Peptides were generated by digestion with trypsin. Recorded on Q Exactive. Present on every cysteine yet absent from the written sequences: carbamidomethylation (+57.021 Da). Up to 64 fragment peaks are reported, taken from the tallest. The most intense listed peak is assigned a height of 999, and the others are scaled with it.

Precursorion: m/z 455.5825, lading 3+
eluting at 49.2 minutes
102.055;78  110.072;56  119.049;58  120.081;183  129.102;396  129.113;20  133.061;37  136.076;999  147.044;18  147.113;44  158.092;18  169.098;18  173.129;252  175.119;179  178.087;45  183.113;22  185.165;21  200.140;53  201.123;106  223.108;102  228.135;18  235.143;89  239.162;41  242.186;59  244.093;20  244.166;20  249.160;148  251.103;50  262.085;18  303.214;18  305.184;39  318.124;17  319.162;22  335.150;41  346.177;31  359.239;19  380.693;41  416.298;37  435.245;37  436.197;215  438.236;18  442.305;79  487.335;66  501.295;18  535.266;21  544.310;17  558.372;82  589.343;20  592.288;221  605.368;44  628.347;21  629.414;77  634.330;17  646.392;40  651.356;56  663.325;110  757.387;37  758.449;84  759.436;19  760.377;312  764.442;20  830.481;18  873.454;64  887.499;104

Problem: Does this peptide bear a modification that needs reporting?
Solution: No modifications to list.

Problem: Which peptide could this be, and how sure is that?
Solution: YSLKLPAGVTCR [0.99]

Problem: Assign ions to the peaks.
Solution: 129.113 imm. R, 136.076 imm. Y, 158.092 y1-NH3+, 169.098 internal-PA, 173.129 internal-SL-CO, 175.119 y1+, 183.113 internal-SL-H2O, 201.123 internal-SL, 223.108 a2+, 228.135 internal-AGV, 242.186 internal-LK, 251.103 b2+, 262.085 internal-TC, 318.124 y2-NH3+, 335.150 y2+, 346.177 b3-H2O+, 380.693 y7++, 436.197 y3+, 442.305 internal-SLKL, 535.266 y4+, 592.288 y5+, 605.368 b5+, 663.325 y6+, 760.377 y7+, 830.481 b8+, 873.454 y8+

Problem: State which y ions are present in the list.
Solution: y1, y2, y3, y4, y5, y6, y7 and y8.

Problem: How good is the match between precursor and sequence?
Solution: Against the calculated m/z of 455.5833, the error is -1.9 ppm.